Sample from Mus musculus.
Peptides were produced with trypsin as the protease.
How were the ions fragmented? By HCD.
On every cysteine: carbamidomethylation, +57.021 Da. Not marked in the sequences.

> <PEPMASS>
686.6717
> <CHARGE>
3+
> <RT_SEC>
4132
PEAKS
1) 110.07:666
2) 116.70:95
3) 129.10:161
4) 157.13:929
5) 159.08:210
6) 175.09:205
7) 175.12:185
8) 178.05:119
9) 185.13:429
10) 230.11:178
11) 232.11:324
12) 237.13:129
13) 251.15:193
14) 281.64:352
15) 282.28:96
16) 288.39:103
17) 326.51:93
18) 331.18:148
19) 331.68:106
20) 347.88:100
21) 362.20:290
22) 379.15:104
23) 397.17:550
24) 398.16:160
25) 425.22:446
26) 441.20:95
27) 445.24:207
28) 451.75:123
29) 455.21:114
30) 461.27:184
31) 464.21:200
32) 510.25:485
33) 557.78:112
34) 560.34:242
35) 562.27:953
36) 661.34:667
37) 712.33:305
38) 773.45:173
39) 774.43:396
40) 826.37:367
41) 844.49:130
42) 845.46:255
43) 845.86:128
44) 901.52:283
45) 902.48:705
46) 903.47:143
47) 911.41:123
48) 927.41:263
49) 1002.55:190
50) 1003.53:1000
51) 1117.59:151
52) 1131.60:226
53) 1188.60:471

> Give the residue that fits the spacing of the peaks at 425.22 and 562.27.
The difference is 137.05, which corresponds to histidine (H), residue mass 137.06.

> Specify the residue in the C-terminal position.
Arginine (R).

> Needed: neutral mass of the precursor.
Neutral mass = 3 × (m/z − 1.00728) = 2056.993 Da.

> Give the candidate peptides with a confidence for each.
- CVHIW(ox)NTQTGALVHSYR - 90%

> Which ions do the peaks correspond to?
* 175.12 = y1 +R
* 425.22 = y3 +SY
* 562.27 = y4 +H
* 281.64 = y4++
* 661.34 = y5 +V
* 331.18 = y5++
* 774.43 = y6 +L
* 845.46 = y7 +A
* 902.48 = y8 +G
* 451.75 = y8++
* 1003.53 = y9 +T
* 1131.60 = y10 +Q
* 397.17 = b3 +CVH
* 510.25 = b4 +I
* 712.33 = b5 +W(ox)
* 826.37 = b6 +N
* 927.41 = b7 +T
* 464.21 = b7++
* 557.78 = y10-NH3++
* 379.15 = b3-H2O
* 455.21 = b7-H2O++
* 232.11 = a2
* 157.13 = int(AL-CO)
* 159.08 = int(TG)
* 185.13 = int(AL)
* 230.11 = int(TQ)
* 237.13 = int(VH)
* 251.15 = int(HI)
* 110.07 = immonium H

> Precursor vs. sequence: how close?
The m/z calculates to 686.6707, so the error is +1.5 ppm.

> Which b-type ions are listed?
b3, b4, b5, b6 and b7.

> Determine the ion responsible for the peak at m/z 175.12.
At m/z 175.12 the ion is y1, which denotes the last residue (R), charge 1+.